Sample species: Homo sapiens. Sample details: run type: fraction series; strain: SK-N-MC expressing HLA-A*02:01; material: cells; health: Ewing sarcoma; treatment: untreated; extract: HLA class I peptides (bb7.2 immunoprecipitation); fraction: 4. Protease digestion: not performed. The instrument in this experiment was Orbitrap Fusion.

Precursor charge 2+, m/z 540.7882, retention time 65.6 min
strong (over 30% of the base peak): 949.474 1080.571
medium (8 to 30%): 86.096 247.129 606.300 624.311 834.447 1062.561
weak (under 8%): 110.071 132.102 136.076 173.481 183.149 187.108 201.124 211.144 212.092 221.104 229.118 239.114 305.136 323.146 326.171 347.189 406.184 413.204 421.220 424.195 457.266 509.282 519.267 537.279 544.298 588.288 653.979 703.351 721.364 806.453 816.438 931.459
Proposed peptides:
1. GQHTISPLDL	99%
Molecular formula: C47H77N13O16
Share of listed intensity explained: 94%
Backbone bonds with an ion: 7 of 9
Observed mass: 1079.562 Da
Stretches of unproven order: G1-H3
What each peak is: immonium L/I at 86.096 | immonium H at 110.071 | y1 at 132.102 | int PL-28 at 183.149 | int IS at 201.124 | int PL at 211.144 | int HT-18 at 221.104 | y2-18 at 229.118 | int HT at 239.114 | y2 at 247.129 | b3-18 at 305.136 | b3 at 323.146 | int PLD at 326.171 | b4-18 at 406.184 | int SPLD at 413.204 | b4 at 424.195 | y4 at 457.266 | a5 at 509.282 | b5-18 at 519.267 | b5 at 537.279 | y5 at 544.298 | b6-18 at 606.300 | b6 at 624.311 | b7-18 at 703.351 | b7 at 721.364 | a8 at 806.453 | b8-18 at 816.438 | b8 at 834.447 | b9-18 at 931.459 | b9 at 949.474 | precursor at 1080.571